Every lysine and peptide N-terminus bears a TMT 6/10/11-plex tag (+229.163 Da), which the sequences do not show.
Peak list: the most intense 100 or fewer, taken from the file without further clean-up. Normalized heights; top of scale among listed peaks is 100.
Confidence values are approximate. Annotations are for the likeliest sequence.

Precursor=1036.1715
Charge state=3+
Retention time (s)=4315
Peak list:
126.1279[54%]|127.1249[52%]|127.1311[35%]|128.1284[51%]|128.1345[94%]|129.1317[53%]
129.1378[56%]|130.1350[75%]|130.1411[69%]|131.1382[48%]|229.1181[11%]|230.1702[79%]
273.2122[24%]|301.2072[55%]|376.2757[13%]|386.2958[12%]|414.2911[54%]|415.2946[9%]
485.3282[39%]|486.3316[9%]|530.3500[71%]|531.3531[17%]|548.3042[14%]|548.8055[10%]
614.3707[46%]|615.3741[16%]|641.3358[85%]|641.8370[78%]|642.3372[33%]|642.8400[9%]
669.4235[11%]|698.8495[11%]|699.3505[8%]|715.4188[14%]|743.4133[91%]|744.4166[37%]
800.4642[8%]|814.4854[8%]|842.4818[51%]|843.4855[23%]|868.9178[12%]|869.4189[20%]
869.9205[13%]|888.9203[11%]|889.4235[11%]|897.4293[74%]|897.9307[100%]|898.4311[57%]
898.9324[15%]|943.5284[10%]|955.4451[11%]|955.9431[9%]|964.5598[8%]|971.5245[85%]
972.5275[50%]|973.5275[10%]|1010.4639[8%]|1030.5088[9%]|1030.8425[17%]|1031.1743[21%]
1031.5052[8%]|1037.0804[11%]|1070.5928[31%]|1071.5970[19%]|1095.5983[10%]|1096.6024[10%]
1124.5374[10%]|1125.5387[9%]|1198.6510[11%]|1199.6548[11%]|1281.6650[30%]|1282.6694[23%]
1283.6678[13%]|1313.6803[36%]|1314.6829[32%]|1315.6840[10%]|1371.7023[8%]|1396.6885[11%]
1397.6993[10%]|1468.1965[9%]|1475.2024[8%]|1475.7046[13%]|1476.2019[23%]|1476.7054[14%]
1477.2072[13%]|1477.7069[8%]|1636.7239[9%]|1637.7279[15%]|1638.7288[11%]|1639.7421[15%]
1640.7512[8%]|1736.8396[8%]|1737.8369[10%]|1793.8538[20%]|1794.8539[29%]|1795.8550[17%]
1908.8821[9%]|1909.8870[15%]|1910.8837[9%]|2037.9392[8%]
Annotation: 126.1279 = reporter ion | 127.1249 = reporter ion | 127.1311 = reporter ion | 128.1284 = reporter ion | 128.1345 = reporter ion | 129.1317 = reporter ion | 129.1378 = reporter ion | 130.1350 = reporter ion | 130.1411 = reporter ion | 131.1382 = reporter ion | 229.1181 = internal-EV | 230.1702 = whole tag | 273.2122 = a1+ | 301.2072 = b1+ | 376.2757 = y1+ | 386.2958 = a2+ | 414.2911 = b2+ | 415.2946 = b2+ 13C | 485.3282 = b3+ | 486.3316 = b3+ 13C | 530.3500 = y3+ | 531.3531 = y3+ 13C | 548.3042 = y7++ | 548.8055 = y7++ 13C | 614.3707 = b4+ | 615.3741 = b4+ 13C | 641.3358 = y9++ | 641.8370 = y9++ 13C | 642.3372 = y9++ 13C2 | 642.8400 = y9++ 13C3 | 669.4235 = y4-NH3+ | 698.8495 = y10++ | 699.3505 = y10++ 13C | 715.4188 = a5+ | 743.4133 = b5+ | 744.4166 = b5+ 13C | 800.4642 = y5-NH3+ | 814.4854 = a6+ | 842.4818 = b6+ | 843.4855 = b6+ 13C | 868.9178 = y13++ | 869.4189 = y13++ 13C | 869.9205 = y13++ 13C2 | 888.9203 = y14-NH3++ | 889.4235 = y14-NH3++ 13C | 897.4293 = y14++ | 897.9307 = y14++ 13C | 898.4311 = y14++ 13C2 | 898.9324 = y14++ 13C3 | 943.5284 = a7+ | 964.5598 = y6+ | 971.5245 = b7+ | 972.5275 = b7+ 13C | 973.5275 = b7+ 13C2 | 1010.4639 = y16-NH3++ | 1030.5088 = parent-NH3+++ | 1030.8425 = parent-NH3+++ 13C | 1031.1743 = parent-NH3+++ 13C2 | 1031.5052 = parent-NH3+++ 13C3 | 1070.5928 = b8+ | 1071.5970 = b8+ 13C | 1095.5983 = y7+ | 1096.6024 = y7+ 13C | 1198.6510 = b9+ | 1199.6548 = b9+ 13C | 1281.6650 = y9+ | 1282.6694 = y9+ 13C | 1283.6678 = y9+ 13C2 | 1313.6803 = b10+ | 1314.6829 = b10+ 13C | 1315.6840 = b10+ 13C2 | 1396.6885 = y10+ | 1397.6993 = y10+ 13C | 1736.8396 = y13+ | 1737.8369 = y13+ 13C | 1793.8538 = y14+ | 1794.8539 = y14+ 13C | 1795.8550 = y14+ 13C2 | 1908.8821 = y15+ | 1909.8870 = y15+ 13C | 1910.8837 = y15+ 13C2
Interpretation: ALAEEVEVQDGPNEDGEMFMRPGK, probability 99%
Monoisotopic mass: 3105.5153 Da
Backbone bonds with an ion: 17 of 23
From protein: Cytochrome c1, heme protein, mitochondrial (CYC1, A0A9L0R7C9)

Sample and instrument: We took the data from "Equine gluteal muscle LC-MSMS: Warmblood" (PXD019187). Sample organism: Equus caballus. Experimental condition: strain: Warmblood; material: gluteus medius muscle; mixed groups: myofibrillar myopathy and control horses in one TMT10 set; extract: RIPA buffer protein extract, tryptic peptides. enzyme=trypsin. The data come from Q Exactive HF.